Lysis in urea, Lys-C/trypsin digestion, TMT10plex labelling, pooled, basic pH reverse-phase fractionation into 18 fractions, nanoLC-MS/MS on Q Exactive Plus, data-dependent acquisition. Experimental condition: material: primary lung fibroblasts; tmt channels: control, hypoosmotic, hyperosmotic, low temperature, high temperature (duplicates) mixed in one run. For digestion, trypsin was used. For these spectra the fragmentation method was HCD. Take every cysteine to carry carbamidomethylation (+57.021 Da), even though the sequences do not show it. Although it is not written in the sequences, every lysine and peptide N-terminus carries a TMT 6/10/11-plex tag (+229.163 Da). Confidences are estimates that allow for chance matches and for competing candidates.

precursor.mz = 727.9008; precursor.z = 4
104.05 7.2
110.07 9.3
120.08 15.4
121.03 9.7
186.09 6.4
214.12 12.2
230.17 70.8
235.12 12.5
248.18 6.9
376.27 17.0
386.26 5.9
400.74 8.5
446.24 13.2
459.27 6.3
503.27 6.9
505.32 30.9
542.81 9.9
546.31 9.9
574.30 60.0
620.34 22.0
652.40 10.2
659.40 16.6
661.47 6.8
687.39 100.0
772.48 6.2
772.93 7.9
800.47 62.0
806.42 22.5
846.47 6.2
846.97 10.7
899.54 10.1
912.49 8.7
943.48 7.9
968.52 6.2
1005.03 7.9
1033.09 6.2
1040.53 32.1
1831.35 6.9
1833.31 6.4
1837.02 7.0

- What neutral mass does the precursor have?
  By the relation M = (m/z − 1.00728) × 4, M is 2907.574 Da.

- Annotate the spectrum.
  M immonium 104.05, H immonium 110.07, F immonium 120.08, int. VN 214.12, cleaved tag 230.17, int. PH 235.12, y1 376.27, b2 446.24, b3 503.27, y2 505.32, a4 546.31, b4 574.30, y3 620.34, int. FFK 652.40, b5 687.39, a6 772.48, y8^2 772.93, b6 800.47, y4 806.42, y9^2 846.47, y9^2 13C 846.97, b7 899.54, y5 943.48, y6 1040.53

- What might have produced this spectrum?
  TDGALLVNGM(+15.99)FFKPHWDEK
Reliability: 90%
Next best: nothing close